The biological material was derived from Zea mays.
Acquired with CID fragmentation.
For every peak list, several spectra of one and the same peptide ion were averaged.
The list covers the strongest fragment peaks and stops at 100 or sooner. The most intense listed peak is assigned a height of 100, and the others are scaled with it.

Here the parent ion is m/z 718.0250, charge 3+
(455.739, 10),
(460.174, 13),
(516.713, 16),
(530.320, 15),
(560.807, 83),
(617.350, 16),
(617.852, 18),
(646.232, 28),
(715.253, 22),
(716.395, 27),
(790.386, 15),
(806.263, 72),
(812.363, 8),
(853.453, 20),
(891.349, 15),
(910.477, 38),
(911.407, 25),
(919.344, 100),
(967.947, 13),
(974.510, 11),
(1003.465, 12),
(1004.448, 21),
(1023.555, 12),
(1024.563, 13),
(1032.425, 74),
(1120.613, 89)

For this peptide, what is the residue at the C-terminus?
Lysine [K].

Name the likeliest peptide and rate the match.
SRGDDDC[Carbamidomethyl]LLPLGHWAQIAK
Conf.: near certain, 99%

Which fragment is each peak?
- y5, 530.32
- y6, 716.40
- y7, 853.45
- y8, 910.48
- y8++, 455.74
- y9, 1023.56
- y10, 1120.61
- y10++, 560.81
- y11++, 617.35
- b6, 646.23
- b7, 806.26
- b8, 919.34
- b8++, 460.17
- b9, 1032.43
- b9++, 516.71
- b16++, 911.41
- b17++, 967.95
- b18++, 1003.47
- a8, 891.35
- y11++ 13C, 617.85
- y9 13C, 1024.56